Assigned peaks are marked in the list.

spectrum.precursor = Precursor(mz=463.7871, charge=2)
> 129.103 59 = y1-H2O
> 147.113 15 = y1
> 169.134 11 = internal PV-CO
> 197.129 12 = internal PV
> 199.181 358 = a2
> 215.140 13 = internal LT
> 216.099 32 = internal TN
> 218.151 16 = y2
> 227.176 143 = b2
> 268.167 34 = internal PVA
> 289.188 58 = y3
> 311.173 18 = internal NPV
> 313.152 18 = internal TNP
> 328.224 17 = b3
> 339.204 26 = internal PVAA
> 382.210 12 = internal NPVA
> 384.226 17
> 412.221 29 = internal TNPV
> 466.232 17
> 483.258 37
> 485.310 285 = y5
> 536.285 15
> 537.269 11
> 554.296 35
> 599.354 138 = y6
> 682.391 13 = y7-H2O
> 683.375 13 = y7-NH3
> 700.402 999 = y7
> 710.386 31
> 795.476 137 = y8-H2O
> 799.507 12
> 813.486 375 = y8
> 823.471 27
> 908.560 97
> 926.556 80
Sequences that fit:
* ILTNPVAAK	near certain, 99%
Formula: C42H75N11O12 | Monoisotopic mass: 925.5597 Da | Error: -0.0 ppm | Bonds covered: 7 of 8 | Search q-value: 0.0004 | Protein match: Testin (TES, Q9UGI8) | Position in protein: 93-101 | Precursor neutral mass: 925.560 Da | Stretches of unproven order: P5-V6

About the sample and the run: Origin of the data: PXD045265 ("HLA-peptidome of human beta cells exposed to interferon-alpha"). Sample organism: Homo sapiens. Conditions of this sample: strain: ECN90 beta-cell line; material: pancreatic beta cells; treatment: interferon-alpha; fraction: even HPLC fractions pool. The peptides were measured without protease digestion. Which instrument? Q Exactive HF.